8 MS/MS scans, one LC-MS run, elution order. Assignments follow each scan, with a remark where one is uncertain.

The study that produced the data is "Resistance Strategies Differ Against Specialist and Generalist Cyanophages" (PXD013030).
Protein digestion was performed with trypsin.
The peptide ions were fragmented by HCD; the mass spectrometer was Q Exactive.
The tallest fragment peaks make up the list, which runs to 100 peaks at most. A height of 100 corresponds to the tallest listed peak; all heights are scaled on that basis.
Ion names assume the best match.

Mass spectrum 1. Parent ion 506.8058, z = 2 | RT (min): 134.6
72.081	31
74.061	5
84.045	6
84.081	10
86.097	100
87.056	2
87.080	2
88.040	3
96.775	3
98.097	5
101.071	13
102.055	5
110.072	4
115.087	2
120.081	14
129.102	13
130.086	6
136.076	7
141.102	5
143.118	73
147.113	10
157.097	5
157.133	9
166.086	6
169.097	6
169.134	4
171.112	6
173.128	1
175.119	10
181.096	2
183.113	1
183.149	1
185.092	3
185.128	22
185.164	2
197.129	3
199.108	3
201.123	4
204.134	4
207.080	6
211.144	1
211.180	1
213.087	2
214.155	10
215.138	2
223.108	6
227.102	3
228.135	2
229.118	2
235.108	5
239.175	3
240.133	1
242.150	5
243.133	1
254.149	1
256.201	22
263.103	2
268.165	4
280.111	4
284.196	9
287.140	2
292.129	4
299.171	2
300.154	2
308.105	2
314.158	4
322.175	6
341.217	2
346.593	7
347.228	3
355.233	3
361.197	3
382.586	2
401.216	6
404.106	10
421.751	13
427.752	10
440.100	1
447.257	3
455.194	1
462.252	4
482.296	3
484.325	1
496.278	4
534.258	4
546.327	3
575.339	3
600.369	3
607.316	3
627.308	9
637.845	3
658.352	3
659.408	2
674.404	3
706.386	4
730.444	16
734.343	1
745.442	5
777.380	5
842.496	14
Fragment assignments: 72.081 = imm. V, 84.081 = imm. K-NH3, 86.097 = imm. L/I, 88.040 = imm. D, 129.102 = y1-H2O, 130.086 = y1-NH3, 141.102 = int(PA-CO), 143.118 = a1, 147.113 = y1, 169.097 = int(PA), 171.112 = b1, 173.128 = int(LS-CO), 183.113 = int(LS-H2O), 201.123 = int(LS), 229.118 = int(ID), 268.165 = b2, 284.196 = int(AVI), 347.228 = y3, 421.751 = y8(2+), 462.252 = y4, 496.278 = int(PAVID), 575.339 = y5, 674.404 = y6, 745.442 = y7, 842.496 = y8
Matches:
#1 [Carbamidomethyl]-LPAVIDLSK 0.75
#2 another sequence or form 0.25
Precursor neutral mass: 1011.597 Da

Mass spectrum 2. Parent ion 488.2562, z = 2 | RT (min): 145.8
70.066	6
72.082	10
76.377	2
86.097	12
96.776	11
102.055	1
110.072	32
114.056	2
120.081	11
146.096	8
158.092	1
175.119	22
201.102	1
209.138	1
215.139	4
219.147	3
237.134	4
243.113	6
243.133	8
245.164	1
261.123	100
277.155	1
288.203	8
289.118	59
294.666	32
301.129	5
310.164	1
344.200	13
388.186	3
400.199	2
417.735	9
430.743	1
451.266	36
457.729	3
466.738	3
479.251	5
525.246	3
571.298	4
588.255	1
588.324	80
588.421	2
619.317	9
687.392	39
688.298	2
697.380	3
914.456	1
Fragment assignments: 72.082 = imm. V, 86.097 = imm. L/I, 110.072 = imm. H, 114.056 = a1, 120.081 = imm. F, 158.092 = y1-NH3, 175.119 = y1, 209.138 = int(VH-CO), 237.134 = int(VH), 261.123 = a2, 277.155 = int(YL), 288.203 = y2, 289.118 = b2, 294.666 = y4(2+), 301.129 = int(HY), 344.200 = y5(2+), 388.186 = b3, 400.199 = int(VHY), 417.735 = y6(2+), 451.266 = y3, 479.251 = parent-H2O(2+), 525.246 = b4, 571.298 = y4-NH3, 588.324 = y4, 687.392 = y5
Matches:
#1 [Delta:H(2)C(2)]-DFVHYLR 0.80
#2 another sequence or form 0.20
Precursor neutral mass: 974.498 Da

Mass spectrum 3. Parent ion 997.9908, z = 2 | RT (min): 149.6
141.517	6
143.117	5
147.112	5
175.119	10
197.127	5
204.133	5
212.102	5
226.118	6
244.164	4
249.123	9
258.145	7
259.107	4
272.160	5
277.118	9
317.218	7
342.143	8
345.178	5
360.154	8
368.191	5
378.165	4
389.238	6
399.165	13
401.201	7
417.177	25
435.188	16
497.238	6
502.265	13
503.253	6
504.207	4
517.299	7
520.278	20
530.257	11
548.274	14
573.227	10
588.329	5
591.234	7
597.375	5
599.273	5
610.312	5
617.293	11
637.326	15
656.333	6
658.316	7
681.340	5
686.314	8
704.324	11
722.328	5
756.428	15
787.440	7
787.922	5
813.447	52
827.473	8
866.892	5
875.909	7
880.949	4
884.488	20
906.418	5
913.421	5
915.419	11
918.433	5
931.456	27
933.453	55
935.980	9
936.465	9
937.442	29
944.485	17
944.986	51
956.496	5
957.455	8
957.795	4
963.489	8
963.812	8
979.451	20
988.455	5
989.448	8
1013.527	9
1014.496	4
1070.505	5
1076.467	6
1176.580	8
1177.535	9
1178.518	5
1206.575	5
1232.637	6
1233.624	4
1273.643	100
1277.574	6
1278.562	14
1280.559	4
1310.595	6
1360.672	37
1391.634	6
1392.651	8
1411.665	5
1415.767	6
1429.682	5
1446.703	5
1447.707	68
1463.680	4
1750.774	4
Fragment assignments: 204.133 = y1, 226.118 = int(PQ), 249.123 = a2, 258.145 = int(GIS), 259.107 = b2-H2O, 272.160 = int(TGI), 277.118 = b2, 317.218 = y2, 345.178 = int(GISS), 360.154 = b3-H2O, 368.191 = int(APQA), 378.165 = b3, 417.177 = b4-H2O, 435.188 = b4, 497.238 = int(PQAAE), 517.299 = y4, 520.278 = a5, 530.257 = b5-H2O, 548.274 = b5, 617.293 = b6-H2O, 637.326 = y11(2+), 686.314 = int(PYEAPQ), 704.324 = b7-H2O, 813.447 = y7, 884.488 = y8, 1013.527 = y9, 1176.580 = y10, 1273.643 = y11, 1360.672 = y12, 1447.707 = y13
Matches:
#1 EFTGISSPYEAPQAAELK[Carbamidomethyl] 0.45
#2 EFTGISSPYEAPQAAE[Carbamidomethyl]LK 0.15
#3 another sequence or form 0.40
The peaks do not settle the modification site.
Precursor neutral mass: 1993.967 Da

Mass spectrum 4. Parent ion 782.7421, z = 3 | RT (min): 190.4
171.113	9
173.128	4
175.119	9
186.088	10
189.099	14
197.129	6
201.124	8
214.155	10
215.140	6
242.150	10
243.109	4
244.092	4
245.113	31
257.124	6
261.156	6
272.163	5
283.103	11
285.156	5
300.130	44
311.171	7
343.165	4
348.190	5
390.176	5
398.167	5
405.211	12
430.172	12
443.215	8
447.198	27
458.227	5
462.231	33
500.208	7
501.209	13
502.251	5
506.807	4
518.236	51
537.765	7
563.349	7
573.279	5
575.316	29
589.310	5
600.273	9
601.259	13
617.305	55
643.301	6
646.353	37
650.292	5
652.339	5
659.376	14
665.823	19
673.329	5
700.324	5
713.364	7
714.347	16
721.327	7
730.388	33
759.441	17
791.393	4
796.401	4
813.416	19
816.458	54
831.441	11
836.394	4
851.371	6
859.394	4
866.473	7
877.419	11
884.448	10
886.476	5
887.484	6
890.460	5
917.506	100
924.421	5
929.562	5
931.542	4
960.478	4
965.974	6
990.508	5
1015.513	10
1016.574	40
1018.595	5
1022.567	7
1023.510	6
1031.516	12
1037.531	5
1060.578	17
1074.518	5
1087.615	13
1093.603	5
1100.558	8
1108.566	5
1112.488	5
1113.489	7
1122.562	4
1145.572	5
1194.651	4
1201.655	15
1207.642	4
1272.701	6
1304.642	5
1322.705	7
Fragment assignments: 242.150 = int(GIA), 243.109 = b2, 257.124 = int(ANA), 261.156 = y2, 272.163 = int(AVT), 285.156 = int(NAV), 348.190 = y3, 390.176 = b3, 405.211 = y4, 462.231 = y5, 575.316 = y6, 646.353 = y7, 759.441 = y8, 816.458 = y9, 917.506 = y10, 1016.574 = y11, 1074.518 = b10, 1087.615 = y12, 1145.572 = b11, 1201.655 = y13, 1272.701 = y14
Matches:
#1 NQFAVLT[Formyl]NGTANAVTGIALGGSNK 0.40
#2 NQFAVLTNGT[Formyl]ANAVTGIALGGSNK 0.40
#3 another sequence or form 0.20
The peaks do not settle the modification site.
Precursor neutral mass: 2345.204 Da

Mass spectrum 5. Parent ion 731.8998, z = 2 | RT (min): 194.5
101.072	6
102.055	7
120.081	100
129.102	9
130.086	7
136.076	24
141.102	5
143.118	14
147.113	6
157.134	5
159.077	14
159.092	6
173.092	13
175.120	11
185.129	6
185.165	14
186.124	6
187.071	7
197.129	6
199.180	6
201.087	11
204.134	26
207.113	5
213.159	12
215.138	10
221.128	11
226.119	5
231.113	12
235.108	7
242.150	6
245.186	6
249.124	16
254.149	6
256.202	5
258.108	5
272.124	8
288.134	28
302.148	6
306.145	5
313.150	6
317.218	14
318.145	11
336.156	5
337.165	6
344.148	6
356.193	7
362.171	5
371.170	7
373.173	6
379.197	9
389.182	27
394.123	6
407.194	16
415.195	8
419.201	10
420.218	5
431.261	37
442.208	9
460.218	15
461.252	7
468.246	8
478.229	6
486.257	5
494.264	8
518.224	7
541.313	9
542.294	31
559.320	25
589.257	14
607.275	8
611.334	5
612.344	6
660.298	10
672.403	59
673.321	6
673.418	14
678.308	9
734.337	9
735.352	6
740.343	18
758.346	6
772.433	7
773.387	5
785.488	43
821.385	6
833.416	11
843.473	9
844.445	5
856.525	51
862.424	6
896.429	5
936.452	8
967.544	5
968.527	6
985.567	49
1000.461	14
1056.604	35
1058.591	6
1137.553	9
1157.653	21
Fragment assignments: none made
Matches: no confident match
Precursor neutral mass: 1461.785 Da

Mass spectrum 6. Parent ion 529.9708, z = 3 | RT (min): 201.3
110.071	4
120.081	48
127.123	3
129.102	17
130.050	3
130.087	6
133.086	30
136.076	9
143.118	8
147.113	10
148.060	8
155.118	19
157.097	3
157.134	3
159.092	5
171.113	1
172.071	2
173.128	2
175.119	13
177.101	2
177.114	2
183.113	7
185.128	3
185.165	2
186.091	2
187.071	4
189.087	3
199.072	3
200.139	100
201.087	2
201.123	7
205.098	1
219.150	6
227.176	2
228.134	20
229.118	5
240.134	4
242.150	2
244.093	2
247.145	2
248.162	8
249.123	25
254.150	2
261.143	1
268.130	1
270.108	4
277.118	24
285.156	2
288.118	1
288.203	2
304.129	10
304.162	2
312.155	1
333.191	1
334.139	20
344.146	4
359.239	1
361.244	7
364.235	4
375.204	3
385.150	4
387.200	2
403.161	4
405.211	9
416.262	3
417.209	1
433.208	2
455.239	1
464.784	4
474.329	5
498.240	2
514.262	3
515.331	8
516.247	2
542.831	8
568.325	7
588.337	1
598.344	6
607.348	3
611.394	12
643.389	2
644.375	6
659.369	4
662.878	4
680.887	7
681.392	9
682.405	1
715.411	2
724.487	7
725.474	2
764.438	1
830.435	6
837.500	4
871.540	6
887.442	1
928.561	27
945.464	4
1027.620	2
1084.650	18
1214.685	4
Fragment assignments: 110.071 = imm. H, 120.081 = imm. F, 129.102 = y1-H2O, 130.087 = y1-NH3, 147.113 = y1, 157.097 = int(GV), 177.101 = int(GF-CO), 187.071 = int(EG), 200.139 = a2, 205.098 = int(GF), 219.150 = int(VF-CO), 227.176 = int(LL), 228.134 = b2, 247.145 = int(VF), 248.162 = y2, 249.123 = int(FE-CO), 277.118 = int(FE), 334.139 = int(FEG), 361.244 = y3, 364.235 = int(IHL), 375.204 = b3, 433.208 = int(VFEG), 455.239 = int(GFIH), 464.784 = y8(2+), 474.329 = y4, 542.831 = y10(2+), 598.344 = y11-H2O(2+), 607.348 = y11(2+), 611.394 = y5, 680.887 = y12(2+), 681.392 = y12(2+)+i, 871.540 = y7, 928.561 = y8, 1027.620 = y9, 1084.650 = y10
Matches:
#1 [Carbamidomethyl]-AVFEGVGFIHLLTK 0.65
#2 another sequence or form 0.35
Precursor neutral mass: 1586.891 Da

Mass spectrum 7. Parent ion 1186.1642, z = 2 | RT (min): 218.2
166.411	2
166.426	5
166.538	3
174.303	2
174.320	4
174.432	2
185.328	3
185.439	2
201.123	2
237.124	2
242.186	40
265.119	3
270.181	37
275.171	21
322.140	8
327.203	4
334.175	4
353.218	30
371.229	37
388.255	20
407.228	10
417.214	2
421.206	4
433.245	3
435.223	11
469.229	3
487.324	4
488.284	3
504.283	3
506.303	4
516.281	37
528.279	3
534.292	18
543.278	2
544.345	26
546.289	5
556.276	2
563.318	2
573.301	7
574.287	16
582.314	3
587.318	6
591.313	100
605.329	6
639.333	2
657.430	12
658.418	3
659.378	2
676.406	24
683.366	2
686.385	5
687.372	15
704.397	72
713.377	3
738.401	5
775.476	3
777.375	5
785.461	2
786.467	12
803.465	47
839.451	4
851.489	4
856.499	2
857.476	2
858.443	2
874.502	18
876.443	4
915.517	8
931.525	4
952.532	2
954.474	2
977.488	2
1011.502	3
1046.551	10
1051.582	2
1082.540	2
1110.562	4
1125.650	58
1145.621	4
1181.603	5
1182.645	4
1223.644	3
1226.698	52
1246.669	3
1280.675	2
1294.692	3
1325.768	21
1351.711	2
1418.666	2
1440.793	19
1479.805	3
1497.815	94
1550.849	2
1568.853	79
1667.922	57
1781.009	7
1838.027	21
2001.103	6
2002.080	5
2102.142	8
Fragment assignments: 201.123 = y2-NH3, 237.124 = int(TY-CO), 242.186 = a2, 265.119 = int(TY), 270.181 = b2, 275.171 = y3, 322.140 = int(TYG), 327.203 = int(GVIG), 334.175 = int(YGI), 353.218 = b3-H2O, 371.229 = b3, 388.255 = y4, 421.206 = int(VTYG), 433.245 = int(YGIV), 435.223 = int(TYGI), 469.229 = int(PIEE), 487.324 = y5, 516.281 = b4-H2O, 534.292 = b4, 544.345 = y6, 563.318 = a5, 573.301 = b5-H2O, 582.314 = int(PIEEI), 591.313 = b5, 639.333 = int(PIEEIG), 657.430 = y7, 676.406 = a6, 686.385 = b6-H2O, 704.397 = b6, 775.476 = a7, 785.461 = b7-H2O, 786.467 = y8, 803.465 = b7, 856.499 = b8-H2O, 874.502 = b8, 915.517 = y9, 931.525 = b9, 1046.551 = b10, 1125.650 = y11, 1145.621 = b11, 1226.698 = y12, 1246.669 = b12, 1325.768 = y13, 1440.793 = y14, 1479.805 = y15-H2O, 1497.815 = y15, 1550.849 = y16-H2O, 1568.853 = y16, 1667.922 = y17, 1781.009 = y18, 1838.027 = y19, 2001.103 = y20, 2102.142 = y21
Matches:
#1 [Carbamidomethyl]-LVTYGIVAGDVTPIEEIGVIGAK 0.70
#2 another sequence or form 0.30
Precursor neutral mass: 2370.314 Da

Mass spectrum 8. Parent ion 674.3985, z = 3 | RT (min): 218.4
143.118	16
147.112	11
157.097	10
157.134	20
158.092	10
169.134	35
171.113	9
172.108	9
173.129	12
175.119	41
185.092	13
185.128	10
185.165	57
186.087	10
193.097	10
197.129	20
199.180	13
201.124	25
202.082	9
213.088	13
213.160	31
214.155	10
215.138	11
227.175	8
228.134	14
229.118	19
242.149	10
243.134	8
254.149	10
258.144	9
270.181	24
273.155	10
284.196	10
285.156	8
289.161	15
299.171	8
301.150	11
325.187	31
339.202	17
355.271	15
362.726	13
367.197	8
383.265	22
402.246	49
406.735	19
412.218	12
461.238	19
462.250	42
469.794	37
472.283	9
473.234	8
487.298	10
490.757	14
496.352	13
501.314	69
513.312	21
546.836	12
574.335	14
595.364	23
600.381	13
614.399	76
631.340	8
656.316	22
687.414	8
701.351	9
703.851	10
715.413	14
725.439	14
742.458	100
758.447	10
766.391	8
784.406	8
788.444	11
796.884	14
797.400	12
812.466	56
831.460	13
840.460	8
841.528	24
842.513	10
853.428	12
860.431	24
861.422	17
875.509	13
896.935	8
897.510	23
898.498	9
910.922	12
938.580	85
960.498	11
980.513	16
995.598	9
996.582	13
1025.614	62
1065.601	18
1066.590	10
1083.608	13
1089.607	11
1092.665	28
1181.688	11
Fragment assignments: 143.118 = int(IG-CO), 157.097 = int(GV), 158.092 = y1-NH3, 169.134 = int(PV-CO), 171.113 = int(IG), 175.119 = y1, 185.092 = int(SP), 185.165 = a2, 186.087 = int(QG), 197.129 = int(PV), 199.180 = int(LL-CO), 201.124 = int(LN[Deamidated]-CO), 213.160 = b2, 214.155 = int(QL-CO), 227.175 = int(LL), 228.134 = int(VQ), 229.118 = int(LN[Deamidated]), 242.149 = int(QL), 270.181 = b3, 284.196 = int(IGL), 285.156 = int(QGV), 289.161 = y2, 325.187 = int(PVQ), 355.271 = a4, 383.265 = b4, 402.246 = y3, 412.218 = int(SPVQ), 469.794 = y8(2+), 496.352 = b5, 501.314 = y4, 513.312 = y9(2+), 614.399 = y5, 725.439 = y6-NH3, 742.458 = y6, 841.528 = y7, 897.510 = b9, 938.580 = y8, 996.582 = b10, 1025.614 = y9, 1065.601 = b11-H2O, 1066.590 = b11-NH3, 1083.608 = b11, 1181.688 = y11
Matches:
#1 VIGLLN[Deamidated]TQGVSPVQLVLNR 0.75
#2 VIGLLNTQ[Deamidated]GVSPVQLVLNR 0.20
The peaks do not settle the modification site.
Precursor neutral mass: 2020.174 Da